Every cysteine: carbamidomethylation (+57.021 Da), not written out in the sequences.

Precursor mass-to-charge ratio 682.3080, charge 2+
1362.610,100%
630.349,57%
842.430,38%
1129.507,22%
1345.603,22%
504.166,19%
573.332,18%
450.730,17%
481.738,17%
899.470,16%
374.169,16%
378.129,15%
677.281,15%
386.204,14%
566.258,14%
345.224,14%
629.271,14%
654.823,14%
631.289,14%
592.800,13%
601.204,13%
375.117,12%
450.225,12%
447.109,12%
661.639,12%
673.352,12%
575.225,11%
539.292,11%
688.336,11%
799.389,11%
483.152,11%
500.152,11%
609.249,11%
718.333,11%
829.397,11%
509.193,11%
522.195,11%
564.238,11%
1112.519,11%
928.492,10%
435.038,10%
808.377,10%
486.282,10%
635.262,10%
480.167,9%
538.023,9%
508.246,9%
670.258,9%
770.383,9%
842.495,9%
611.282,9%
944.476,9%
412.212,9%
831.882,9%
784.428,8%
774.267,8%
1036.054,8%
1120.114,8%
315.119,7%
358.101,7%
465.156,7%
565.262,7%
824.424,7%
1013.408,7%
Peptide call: SFDDGPDGIDVAR
Est. probability: 0.99
Next best: n/a
Modifications: none
Matched intensity: 26%
Backbone bonds with an ion: 6 of 12
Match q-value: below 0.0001
Stretches of unproven order: S1-F2, P6-D7, I9-D10, V11-R13
Fragment ions:
1362.610,100% [?]
630.349,57% [y6]
842.430,38% [y8]
1129.507,22% [y11]
1345.603,22% [?]
504.166,19% [b5-H2O]
573.332,18% [y5]
450.730,17% [?]
481.738,17% [?]
899.470,16% [y9]
374.169,16% [?]
378.129,15% [internal-FDD]
677.281,15% [?]
386.204,14% [?]
566.258,14% [?]
345.224,14% [y3]
629.271,14% [?]
654.823,14% [?]
631.289,14% [?]
592.800,13% [?]
601.204,13% [?]
375.117,12% [?]
450.225,12% [y9++]
447.109,12% [?]
661.639,12% [?]
673.352,12% [?]
575.225,11% [?]
539.292,11% [?]
688.336,11% [?]
799.389,11% [?]
483.152,11% [?]
500.152,11% [?]
609.249,11% [?]
718.333,11% [?]
829.397,11% [?]
509.193,11% [?]
522.195,11% [?]
564.238,11% [?]
1112.519,11% [?]
928.492,10% [?]
435.038,10% [?]
808.377,10% [?]
486.282,10% [?]
635.262,10% [?]
480.167,9% [?]
538.023,9% [?]
508.246,9% [?]
670.258,9% [?]
770.383,9% [?]
842.495,9% [?]
611.282,9% [?]
944.476,9% [?]
412.212,9% [?]
831.882,9% [?]
784.428,8% [?]
774.267,8% [?]
1036.054,8% [?]
1120.114,8% [?]
315.119,7% [?]
358.101,7% [?]
465.156,7% [b4]
565.262,7% [y11++]
824.424,7% [y8-H2O]
1013.408,7% [?]

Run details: The digest was prepared with trypsin.